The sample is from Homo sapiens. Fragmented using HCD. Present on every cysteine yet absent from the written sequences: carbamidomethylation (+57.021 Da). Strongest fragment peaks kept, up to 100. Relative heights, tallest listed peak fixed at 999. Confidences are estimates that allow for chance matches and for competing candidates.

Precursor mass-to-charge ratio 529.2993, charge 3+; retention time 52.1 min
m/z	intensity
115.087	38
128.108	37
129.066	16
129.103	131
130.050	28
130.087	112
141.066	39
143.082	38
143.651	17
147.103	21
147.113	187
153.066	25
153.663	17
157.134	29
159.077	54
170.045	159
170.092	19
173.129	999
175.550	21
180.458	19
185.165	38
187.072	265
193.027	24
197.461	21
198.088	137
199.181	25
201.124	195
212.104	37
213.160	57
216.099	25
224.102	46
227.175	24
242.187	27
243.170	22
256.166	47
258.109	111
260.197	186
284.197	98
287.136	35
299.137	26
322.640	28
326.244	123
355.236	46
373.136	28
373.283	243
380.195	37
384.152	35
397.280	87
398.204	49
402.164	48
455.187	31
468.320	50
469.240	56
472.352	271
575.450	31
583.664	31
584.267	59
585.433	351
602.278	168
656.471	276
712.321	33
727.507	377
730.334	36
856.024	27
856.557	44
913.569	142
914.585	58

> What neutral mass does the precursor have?
Subtract 1.00728 from the m/z and multiply the result by 3: 1584.876 Da.

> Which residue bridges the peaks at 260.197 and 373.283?
Observed difference: 113.086. Matching residue: leucine or isoleucine (L/I). Residue mass: 113.084.

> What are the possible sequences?
TVGSAADAGEAALVLLK
Conf.: confident

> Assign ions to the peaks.
147.11 → y1
260.20 → y2
373.28 → y3
472.35 → y4
585.43 → y5
656.47 → y6
727.51 → y7
856.56 → y8
913.57 → y9
201.12 → b2
602.28 → b7
730.33 → b9
129.10 → y1-H2O
130.09 → y1-NH3
242.19 → y2-H2O
243.17 → y2-NH3
398.20 → b5-H2O
469.24 → b6-H2O
584.27 → b7-H2O
712.32 → b9-H2O
173.13 → a2
115.09 → internal AA-CO
129.07 → internal AG
141.07 → internal SA-H2O
143.08 → internal AA
159.08 → internal SA
185.17 → internal LV-CO
187.07 → internal AD
198.09 → internal GSA-H2O
199.18 → internal LL-CO
213.16 → internal LV
216.10 → internal GSA
227.18 → internal LL
256.17 → internal AAL
258.11 → internal AAD
284.20 → internal ALV
287.14 → internal GSAA
326.24 → internal LVL
355.24 → internal AALV
373.14 → internal DAGE
397.28 → internal ALVL